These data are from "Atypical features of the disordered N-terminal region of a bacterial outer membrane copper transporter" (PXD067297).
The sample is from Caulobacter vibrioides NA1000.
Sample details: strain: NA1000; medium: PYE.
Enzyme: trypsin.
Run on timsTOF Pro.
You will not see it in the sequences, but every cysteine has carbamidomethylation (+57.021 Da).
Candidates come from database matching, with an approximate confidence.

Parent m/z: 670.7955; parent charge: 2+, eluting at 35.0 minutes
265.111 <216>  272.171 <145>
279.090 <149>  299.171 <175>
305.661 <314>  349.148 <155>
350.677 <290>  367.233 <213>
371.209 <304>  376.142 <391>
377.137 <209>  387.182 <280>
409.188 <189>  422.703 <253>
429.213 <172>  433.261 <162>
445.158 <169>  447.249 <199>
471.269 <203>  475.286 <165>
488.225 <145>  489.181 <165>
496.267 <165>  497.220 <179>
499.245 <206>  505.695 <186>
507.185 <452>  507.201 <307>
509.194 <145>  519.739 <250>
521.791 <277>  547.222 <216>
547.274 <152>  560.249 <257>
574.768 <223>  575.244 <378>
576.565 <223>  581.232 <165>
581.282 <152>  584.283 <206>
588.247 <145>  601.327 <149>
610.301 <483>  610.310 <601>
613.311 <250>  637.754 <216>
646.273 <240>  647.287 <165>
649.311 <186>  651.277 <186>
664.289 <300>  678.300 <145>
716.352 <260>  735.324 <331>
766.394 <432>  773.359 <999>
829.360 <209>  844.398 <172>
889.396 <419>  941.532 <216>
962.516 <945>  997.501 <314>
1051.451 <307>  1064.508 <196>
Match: DYPMVAPNYAEA (prob. 65%)
Measured neutral mass: 1339.576 Da
Peaks accounted for:
b4-18 489.181
b4 507.185
b5-18 588.247
y6-18 646.273
y6 664.289
y7 735.324
b9 1051.451